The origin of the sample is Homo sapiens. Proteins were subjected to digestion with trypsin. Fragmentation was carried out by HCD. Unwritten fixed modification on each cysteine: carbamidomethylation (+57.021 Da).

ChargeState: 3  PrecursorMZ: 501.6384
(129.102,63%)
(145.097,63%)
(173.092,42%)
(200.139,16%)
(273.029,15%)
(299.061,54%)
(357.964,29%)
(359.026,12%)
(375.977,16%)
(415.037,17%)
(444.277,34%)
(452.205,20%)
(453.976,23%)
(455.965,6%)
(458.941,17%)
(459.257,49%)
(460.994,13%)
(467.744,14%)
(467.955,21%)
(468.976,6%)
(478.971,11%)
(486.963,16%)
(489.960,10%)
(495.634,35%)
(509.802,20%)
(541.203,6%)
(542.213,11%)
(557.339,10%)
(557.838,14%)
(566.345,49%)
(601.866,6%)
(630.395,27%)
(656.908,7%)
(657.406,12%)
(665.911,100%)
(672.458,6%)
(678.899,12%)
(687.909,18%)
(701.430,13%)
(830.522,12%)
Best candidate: TAAKLSTSAKRIQK
Posterior probability: 99%
PTMs: none; Elemental formula: C64H119N21O20; Mass error: -0.4 ppm; Cleavages seen: 8 of 13; Species: Homo sapiens; Observed mass: 1501.893 Da; Stretches of unproven order: S6-T7, S8-A9, K10-Q13
Interpreted peaks: y(1)-H2O (129.102), a(2) (145.097), b(2) (173.092), internal AK (200.139), y(12) 3+ (444.277), y(13) 3+ (467.955), precursor-H2O 3+ (495.634), y(9) 2+ (509.802), y(10)-H2O 2+ (557.339), y(10)-NH3 2+ (557.838), y(10) 2+ (566.345), y(11) 2+ (630.395), y(12)-H2O 2+ (656.908), y(12)-NH3 2+ (657.406), y(12) 2+ (665.911), y(5) (672.458), b(13) 2+ (678.899), y(13) 2+ (701.430), y(7) (830.522)